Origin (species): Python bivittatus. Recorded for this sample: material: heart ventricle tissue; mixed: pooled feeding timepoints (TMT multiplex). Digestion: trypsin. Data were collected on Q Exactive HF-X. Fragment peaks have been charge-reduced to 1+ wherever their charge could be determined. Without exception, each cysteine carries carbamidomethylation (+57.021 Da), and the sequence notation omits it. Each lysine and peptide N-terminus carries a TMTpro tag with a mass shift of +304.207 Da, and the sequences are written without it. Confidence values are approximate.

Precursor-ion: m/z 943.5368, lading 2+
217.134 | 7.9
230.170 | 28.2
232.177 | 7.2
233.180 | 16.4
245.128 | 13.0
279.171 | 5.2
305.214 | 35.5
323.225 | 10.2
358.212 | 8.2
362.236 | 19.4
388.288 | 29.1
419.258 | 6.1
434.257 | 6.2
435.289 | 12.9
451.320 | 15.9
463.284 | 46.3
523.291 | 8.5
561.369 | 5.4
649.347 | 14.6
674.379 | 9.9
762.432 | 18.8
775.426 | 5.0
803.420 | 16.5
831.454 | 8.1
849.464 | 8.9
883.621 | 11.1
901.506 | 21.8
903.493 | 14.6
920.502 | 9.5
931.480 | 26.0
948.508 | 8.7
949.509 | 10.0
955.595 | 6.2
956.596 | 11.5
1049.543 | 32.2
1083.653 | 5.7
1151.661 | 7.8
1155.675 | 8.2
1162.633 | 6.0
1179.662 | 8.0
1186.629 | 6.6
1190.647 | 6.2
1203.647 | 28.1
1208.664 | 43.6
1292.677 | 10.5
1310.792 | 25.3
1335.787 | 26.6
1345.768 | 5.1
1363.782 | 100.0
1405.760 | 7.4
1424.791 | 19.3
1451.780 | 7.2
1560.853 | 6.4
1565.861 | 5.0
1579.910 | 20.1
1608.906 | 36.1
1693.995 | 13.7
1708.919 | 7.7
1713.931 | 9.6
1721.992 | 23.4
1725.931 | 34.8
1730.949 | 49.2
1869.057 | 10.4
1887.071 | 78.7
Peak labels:
279.171,y2
305.214,intact tag
358.212,int. PFL
362.236,b1
435.289,a2
463.284,b2
523.291,y4
674.379,b4
775.426,a5
803.420,b5
901.506,int. PNEQK
931.480,b6
955.595,y5
1083.653,y6
1335.787,a7
1345.768,b7-H2O
1363.782,b7
Assignment: GTPNEQKPFLF
Confidence: confident, 99%
Chemical formula: C76[13C]14H138N16[15N]4O23 | Theoretical neutral mass: 1885.0595 Da | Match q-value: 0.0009 | Protein match: Choline transporter-like protein (SLC44A2, A0A9F2QXX5) | Species: Python bivittatus | Termini: one end was not made by the enzyme | Stretches of unproven order: P3-N4, P8-F9, L10-F11